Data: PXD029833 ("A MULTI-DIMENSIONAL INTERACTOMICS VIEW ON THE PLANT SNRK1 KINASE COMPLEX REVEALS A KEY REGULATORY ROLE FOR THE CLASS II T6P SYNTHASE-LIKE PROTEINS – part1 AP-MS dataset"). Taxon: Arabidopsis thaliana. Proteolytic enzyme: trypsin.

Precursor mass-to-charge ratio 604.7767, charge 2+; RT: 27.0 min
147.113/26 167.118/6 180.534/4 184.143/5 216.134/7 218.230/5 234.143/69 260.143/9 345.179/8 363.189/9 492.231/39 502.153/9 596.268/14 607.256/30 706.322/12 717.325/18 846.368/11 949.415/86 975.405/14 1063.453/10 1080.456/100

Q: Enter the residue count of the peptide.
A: The peptide has 10 residues.

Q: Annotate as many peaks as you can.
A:
* 147.113 = y1
* 234.143 = y2
* 363.189 = y3
* 492.231 = y4
* 607.256 = y5
* 706.322 = y6
* 949.415 = y8
* 1080.456 = y9
* 260.143 = b2
* 717.325 = b6
* 846.368 = b7
* 975.405 = b8
* 216.134 = y2-H2O
* 345.179 = y3-H2O
* 596.268 = p-NH3^2

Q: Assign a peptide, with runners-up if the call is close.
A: KMNEVDEESK [confident, 99%]